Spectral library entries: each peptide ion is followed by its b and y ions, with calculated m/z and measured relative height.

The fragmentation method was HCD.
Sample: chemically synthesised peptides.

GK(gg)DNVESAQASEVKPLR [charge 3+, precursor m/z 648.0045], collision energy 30
175.119 | 12 y1+
300.167 | 20 b2+
385.256 | 42 y3+
414.751 | 13 y7++
415.194 | 16 b3+
450.269 | 9 y8++
513.351 | 29 y4+
549.817 | 11 y10++
593.333 | 31 y11++
612.419 | 26 y5+
628.305 | 16 b5+
657.854 | 62 y12++
707.388 | 23 y13++
741.462 | 16 y6+
764.410 | 33 y14++
821.923 | 100 y15++
828.494 | 48 y7+
899.531 | 33 y8+
915.417 | 7 b8+
1098.627 | 8 y10+
1185.659 | 14 y11+
1314.701 | 6 y12+

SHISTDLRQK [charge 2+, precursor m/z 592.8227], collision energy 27
147.113 | 8 y1+
225.098 | 100 b2+
338.182 | 52 b3+
425.214 | 8 b4+
431.272 | 4 y3+
480.777 | 5 y8++
519.770 | 7 b9++
544.357 | 38 y4+
549.307 | 23 y9++
641.289 | 18 b6+
659.383 | 6 y5+
760.431 | 13 y6+
847.463 | 90 y7+
910.474 | 5 b8+
960.547 | 97 y8+

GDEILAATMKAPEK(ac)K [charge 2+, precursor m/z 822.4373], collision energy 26
147.113 | 12 y1+
173.056 | 11 b2+
302.098 | 63 b3+
317.218 | 37 y2+
415.182 | 54 b4+
446.261 | 4 y3+
523.289 | 7 y9++
528.266 | 25 b5+
543.314 | 75 y4+
558.808 | 19 y10++
599.304 | 26 b6+
614.351 | 42 y5+
615.350 | 43 y11++
670.341 | 19 b7+
671.892 | 17 y12++
736.413 | 24 y13++
742.446 | 31 y6+
749.385 | 6 b14++
771.388 | 11 b8+
793.927 | 2 y14++
873.486 | 32 y7+
902.429 | 5 b9+
974.534 | 64 y8+
1030.524 | 4 b10+
1045.571 | 78 y9+
1101.561 | 41 b11+
1116.608 | 100 y10+
1229.692 | 48 y11+
1327.656 | 20 b13+
1342.776 | 2 y12+
1497.762 | 8 b14+

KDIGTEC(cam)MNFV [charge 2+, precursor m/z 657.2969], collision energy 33
118.086 | 96 y1+
244.129 | 42 b2+
258.145 | 4 b5++
265.155 | 100 y2+
357.213 | 50 b3+
402.681 | 12 b7++
414.235 | 12 b4+
515.282 | 25 b5+
598.757 | 17 b10++
644.325 | 42 b6+
804.356 | 63 b7+
935.396 | 42 b8+
1049.439 | 83 b9+
1196.507 | 8 b10+

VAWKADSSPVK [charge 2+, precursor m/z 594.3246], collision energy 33
147.113 | 40 y1+
171.113 | 20 b2+
246.181 | 6 y2+
343.234 | 29 y3+
357.192 | 10 b3+
416.232 | 22 y8++
423.211 | 2 b8++
430.266 | 8 y4+
485.287 | 2 b4+
509.272 | 50 y9++
517.298 | 27 y5+
544.790 | 44 y10++
556.324 | 6 b5+
632.325 | 23 y6+
671.351 | 8 b6+
703.362 | 100 y7+
758.383 | 3 b7+
831.457 | 58 y8+
845.415 | 16 b8+
942.468 | 2 b9+
1017.536 | 26 y9+
1041.536 | 5 b10+
1088.573 | 5 y10+

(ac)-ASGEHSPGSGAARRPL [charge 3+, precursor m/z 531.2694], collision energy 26
201.087 | 6 b2+
229.155 | 2 y2+
258.108 | 7 b3+
387.151 | 4 b4+
491.283 | 63 y10++
524.210 | 19 b5+
534.799 | 100 y11++
603.329 | 85 y12++
611.242 | 11 b6+
667.850 | 13 y13++
696.361 | 17 y14++
739.877 | 17 y15++

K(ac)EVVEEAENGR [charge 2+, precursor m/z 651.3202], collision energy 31
175.119 | 5 y1+
232.140 | 5 y2+
300.155 | 83 b2+
346.183 | 13 y3+
399.224 | 64 b3+
475.226 | 9 y4+
498.292 | 8 b4+
546.263 | 25 y5+
627.335 | 2 b5+
675.306 | 36 y6+
804.348 | 77 y7+
903.417 | 91 y8+
1002.485 | 100 y9+
1131.528 | 23 y10+

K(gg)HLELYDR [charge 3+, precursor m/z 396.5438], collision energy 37
175.119 | 93 y1+
227.108 | 3 y3++
290.146 | 42 y2+
453.209 | 100 y3+
473.243 | 29 y7++
566.293 | 72 y4+
695.336 | 64 y5+
808.420 | 82 y6+
945.479 | 13 y7+

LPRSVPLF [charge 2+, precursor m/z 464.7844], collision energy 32
166.086 | 62 y1+
211.144 | 19 b2+
277.176 | 6 b5++
279.170 | 4 y2+
325.703 | 35 b6++
367.245 | 3 b3+
376.223 | 7 y3+
382.245 | 1 b7++
454.277 | 9 b4+
553.346 | 100 b5+
650.398 | 11 b6+
718.425 | 1 y6+
763.482 | 55 b7+
815.477 | 9 y7+